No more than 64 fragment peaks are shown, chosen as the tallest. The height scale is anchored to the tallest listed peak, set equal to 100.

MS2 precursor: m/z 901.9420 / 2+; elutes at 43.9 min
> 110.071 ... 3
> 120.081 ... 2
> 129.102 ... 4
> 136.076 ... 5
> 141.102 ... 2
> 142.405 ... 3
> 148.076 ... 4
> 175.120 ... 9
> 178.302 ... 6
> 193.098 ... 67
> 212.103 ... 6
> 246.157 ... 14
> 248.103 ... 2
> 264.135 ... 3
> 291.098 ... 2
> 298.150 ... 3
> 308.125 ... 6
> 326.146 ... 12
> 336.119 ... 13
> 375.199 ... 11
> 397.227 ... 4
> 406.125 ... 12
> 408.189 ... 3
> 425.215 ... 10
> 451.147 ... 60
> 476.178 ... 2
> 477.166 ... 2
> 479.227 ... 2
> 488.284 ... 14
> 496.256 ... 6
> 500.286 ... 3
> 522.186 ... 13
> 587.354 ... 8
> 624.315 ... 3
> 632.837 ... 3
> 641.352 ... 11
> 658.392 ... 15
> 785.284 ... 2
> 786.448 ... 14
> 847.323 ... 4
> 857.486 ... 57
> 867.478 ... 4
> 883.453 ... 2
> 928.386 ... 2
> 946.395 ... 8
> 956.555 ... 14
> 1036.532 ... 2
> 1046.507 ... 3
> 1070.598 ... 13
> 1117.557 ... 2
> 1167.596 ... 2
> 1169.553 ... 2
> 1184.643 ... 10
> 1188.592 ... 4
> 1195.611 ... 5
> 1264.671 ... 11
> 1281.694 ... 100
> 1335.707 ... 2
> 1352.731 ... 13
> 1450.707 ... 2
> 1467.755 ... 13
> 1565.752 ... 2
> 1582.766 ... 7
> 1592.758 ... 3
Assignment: [Carbamidomethyl]-YDDAPNNVAQAVIEAR 65%; YD[Carbamidomethyl]DAPNNVAQAVIEAR 5%; something unlisted 30%
Peak assignments, taking the likeliest candidate:
> 110.071 ... 3 [n/a]
> 120.081 ... 2 [n/a]
> 129.102 ... 4 [n/a]
> 136.076 ... 5 [immonium Y]
> 141.102 ... 2 [n/a]
> 142.405 ... 3 [n/a]
> 148.076 ... 4 [n/a]
> 175.120 ... 9 [y1]
> 178.302 ... 6 [n/a]
> 193.098 ... 67 [a1]
> 212.103 ... 6 [int PN]
> 246.157 ... 14 [y2]
> 248.103 ... 2 [n/a]
> 264.135 ... 3 [n/a]
> 291.098 ... 2 [n/a]
> 298.150 ... 3 [n/a]
> 308.125 ... 6 [a2]
> 326.146 ... 12 [int PNN]
> 336.119 ... 13 [b2]
> 375.199 ... 11 [y3]
> 397.227 ... 4 [n/a]
> 406.125 ... 12 [n/a]
> 408.189 ... 3 [n/a]
> 425.215 ... 10 [int PNNV]
> 451.147 ... 60 [b3]
> 476.178 ... 2 [n/a]
> 477.166 ... 2 [n/a]
> 479.227 ... 2 [n/a]
> 488.284 ... 14 [y4]
> 496.256 ... 6 [int PNNVA]
> 500.286 ... 3 [n/a]
> 522.186 ... 13 [b4]
> 587.354 ... 8 [y5]
> 624.315 ... 3 [int PNNVAQ]
> 632.837 ... 3 [y12-NH3++]
> 641.352 ... 11 [y12++]
> 658.392 ... 15 [y6]
> 785.284 ... 2 [n/a]
> 786.448 ... 14 [y7]
> 847.323 ... 4 [b7]
> 857.486 ... 57 [y8]
> 867.478 ... 4 [n/a]
> 883.453 ... 2 [n/a]
> 928.386 ... 2 [b8-H2O]
> 946.395 ... 8 [b8]
> 956.555 ... 14 [y9]
> 1036.532 ... 2 [n/a]
> 1046.507 ... 3 [n/a]
> 1070.598 ... 13 [y10]
> 1117.557 ... 2 [n/a]
> 1167.596 ... 2 [n/a]
> 1169.553 ... 2 [n/a]
> 1184.643 ... 10 [y11]
> 1188.592 ... 4 [n/a]
> 1195.611 ... 5 [n/a]
> 1264.671 ... 11 [y12-NH3]
> 1281.694 ... 100 [y12]
> 1335.707 ... 2 [y13-NH3]
> 1352.731 ... 13 [y13]
> 1450.707 ... 2 [n/a]
> 1467.755 ... 13 [y14]
> 1565.752 ... 2 [y15-NH3]
> 1582.766 ... 7 [n/a]
> 1592.758 ... 3 [n/a]

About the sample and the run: Protein cleavage by trypsin. Peptides were fragmented with HCD and the spectra were recorded on Orbitrap Fusion Lumos.